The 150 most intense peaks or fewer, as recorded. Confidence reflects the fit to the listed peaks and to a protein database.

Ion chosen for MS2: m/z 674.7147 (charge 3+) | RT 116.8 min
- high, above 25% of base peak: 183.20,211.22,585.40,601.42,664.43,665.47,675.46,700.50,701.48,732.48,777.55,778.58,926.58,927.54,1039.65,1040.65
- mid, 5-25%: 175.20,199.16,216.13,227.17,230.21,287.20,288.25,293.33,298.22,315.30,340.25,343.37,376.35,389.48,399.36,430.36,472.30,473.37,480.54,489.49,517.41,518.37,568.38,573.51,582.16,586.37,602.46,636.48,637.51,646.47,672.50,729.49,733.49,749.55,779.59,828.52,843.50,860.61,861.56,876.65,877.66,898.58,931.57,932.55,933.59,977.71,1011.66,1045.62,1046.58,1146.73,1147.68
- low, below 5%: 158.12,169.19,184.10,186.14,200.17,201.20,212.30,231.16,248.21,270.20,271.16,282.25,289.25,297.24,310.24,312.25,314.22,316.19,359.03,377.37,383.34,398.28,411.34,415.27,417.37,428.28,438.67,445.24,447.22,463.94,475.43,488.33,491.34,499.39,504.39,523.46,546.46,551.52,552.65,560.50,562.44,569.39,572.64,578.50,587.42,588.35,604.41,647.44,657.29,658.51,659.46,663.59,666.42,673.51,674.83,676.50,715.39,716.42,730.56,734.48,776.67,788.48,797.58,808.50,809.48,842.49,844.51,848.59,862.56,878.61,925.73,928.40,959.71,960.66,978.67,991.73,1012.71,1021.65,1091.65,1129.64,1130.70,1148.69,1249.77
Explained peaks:
175.20 y1 +R
288.25 y2 +I
417.37 y3 +E
488.33 y4 +A
585.40 y5 +P
293.33 y5(2+)
732.48 y6 +F
860.61 y7 +Q
931.57 y8 +A
1045.62 y9 +N
1146.73 y10 +T
343.37 b1 +[TMT6plex]-I
430.36 b2 +S
517.41 b3 +S
664.43 b4 +F
777.55 b5 +L
876.65 b6 +V
977.71 b7 +T
1091.65 b8 +N
399.36 y3-H2O
842.49 y7-H2O
499.39 b3-H2O
315.30 a1
636.48 a4
489.49 a3 or b7(2+)
518.37 b3 isotope
586.37 y5 isotope
665.47 b4 isotope
733.49 y6 isotope
778.58 b5 isotope
877.66 b6 isotope
932.55 y8 isotope
978.67 b7 isotope
1147.68 y10 isotope
Suggested sequence: [TMT6plex]-ISSFLVTNAQFPAEIR (0.99)
Elemental formula: C90[13C]4H149N22[15N]O26
Precursor error: +3.7 ppm
Intensity explained: 33%
Cleavages seen: 15 of 15
Precursor neutral mass: 2021.122 Da
Order not fixed by the main ion series: none

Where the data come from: The sample was taken from Homo sapiens. Protein cleavage by trypsin. Mass spectrometer Orbitrap Fusion, fragmentation HCD. Fragment tolerance: 0.5 m/z.